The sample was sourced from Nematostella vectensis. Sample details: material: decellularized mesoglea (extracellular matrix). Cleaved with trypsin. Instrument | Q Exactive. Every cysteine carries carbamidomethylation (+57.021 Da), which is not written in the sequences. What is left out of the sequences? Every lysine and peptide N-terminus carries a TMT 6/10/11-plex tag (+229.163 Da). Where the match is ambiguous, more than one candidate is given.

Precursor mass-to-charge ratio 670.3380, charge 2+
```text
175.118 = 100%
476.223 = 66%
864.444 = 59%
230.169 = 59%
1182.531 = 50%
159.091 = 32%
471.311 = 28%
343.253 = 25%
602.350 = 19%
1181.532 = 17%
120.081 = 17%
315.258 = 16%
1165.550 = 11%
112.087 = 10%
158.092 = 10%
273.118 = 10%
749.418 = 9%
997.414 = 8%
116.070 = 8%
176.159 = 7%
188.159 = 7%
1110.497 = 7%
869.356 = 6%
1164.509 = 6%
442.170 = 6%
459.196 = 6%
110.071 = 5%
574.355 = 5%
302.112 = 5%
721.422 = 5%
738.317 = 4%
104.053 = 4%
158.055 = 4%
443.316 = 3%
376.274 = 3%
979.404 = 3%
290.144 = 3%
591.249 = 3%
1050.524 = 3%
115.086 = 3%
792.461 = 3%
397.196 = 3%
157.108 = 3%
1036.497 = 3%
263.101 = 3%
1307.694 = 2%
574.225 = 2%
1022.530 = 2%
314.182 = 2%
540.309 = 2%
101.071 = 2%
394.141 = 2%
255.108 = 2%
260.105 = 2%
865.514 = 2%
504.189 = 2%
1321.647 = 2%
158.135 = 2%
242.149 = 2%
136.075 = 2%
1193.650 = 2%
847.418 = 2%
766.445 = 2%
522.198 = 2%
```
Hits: {"LQMFDWDR": "99%"}
Modifications: only the fixed ones
Molecular formula: C58[13C]4H91N14[15N]O16S
Monoisotopic mass: 1338.6593 Da
Mass error: +1.6 ppm
Intensity explained: 78%
Backbone bonds with an ion: 7 of 7
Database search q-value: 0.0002
Protein match: C2 domain-containing protein (NEMVEDRAFT_v1g50268, A7SHC0)
Location: 257-264
Measured neutral mass: 1338.661 Da
Order not shown by the fragments: none
Fragment annotation:
imm(Q): 101.071
imm(M): 104.053
imm(R-NH3): 112.087
imm(F): 120.081
y1-H2O: 157.108
y1-NH3: 158.092
imm(W): 159.091
y1: 175.118
tag ion: 230.169
int QM: 260.105
int FD: 263.101
y2-NH3: 273.118
y2: 290.144
int DW: 302.112
a1: 315.258
b1: 343.253
int MFD: 394.141
a2: 443.316
y3-NH3: 459.196
b2: 471.311
y3: 476.223
int QMFD: 522.198
y4-NH3: 574.225
a3: 574.355
y4: 591.249
b3: 602.350
a4: 721.422
y5: 738.317
b4: 749.418
b5-NH3: 847.418
b5: 864.444
y6: 869.356
y7-H2O: 979.404
y7: 997.414
a6: 1022.530
b6: 1050.524
b7: 1165.550